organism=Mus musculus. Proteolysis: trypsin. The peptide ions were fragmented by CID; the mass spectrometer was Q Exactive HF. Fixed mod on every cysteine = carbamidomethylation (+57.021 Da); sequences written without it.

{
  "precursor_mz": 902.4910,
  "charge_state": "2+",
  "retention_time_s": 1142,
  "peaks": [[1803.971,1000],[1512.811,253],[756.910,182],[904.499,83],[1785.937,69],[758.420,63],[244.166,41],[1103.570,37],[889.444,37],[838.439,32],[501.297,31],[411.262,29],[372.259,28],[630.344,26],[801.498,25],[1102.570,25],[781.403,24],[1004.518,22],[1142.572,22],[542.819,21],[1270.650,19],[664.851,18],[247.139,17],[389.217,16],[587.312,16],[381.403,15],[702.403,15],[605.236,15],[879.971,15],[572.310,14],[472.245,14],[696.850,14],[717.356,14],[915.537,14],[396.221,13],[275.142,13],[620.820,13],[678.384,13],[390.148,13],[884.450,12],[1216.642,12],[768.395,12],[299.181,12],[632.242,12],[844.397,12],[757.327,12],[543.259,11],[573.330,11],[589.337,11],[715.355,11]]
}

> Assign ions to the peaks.
244.166 [y2]; 275.142 [b2-NH3]; 372.259 [y3]; 389.217 [b3]; 411.262 [int. PSII]; 501.297 [y4]; 543.259 [y9-NH3 2+]; 572.310 [b5-NH3]; 589.337 [b5]; 630.344 [y5]; 756.910 [y13 2+]; 801.498 [b7]; 838.439 [y14 2+]; 889.444 [y7]; 915.537 [b8]; 1102.570 [y9]; 1512.811 [y13]; 1803.971 [p]

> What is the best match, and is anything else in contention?
KYPSIIVNCVEEKPK
Estimated confidence: 0.99

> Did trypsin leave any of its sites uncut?
The sequence shows 1: after K1.

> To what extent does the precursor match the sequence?
Since the calculated m/z is 902.4873, the error works out to +4.1 ppm.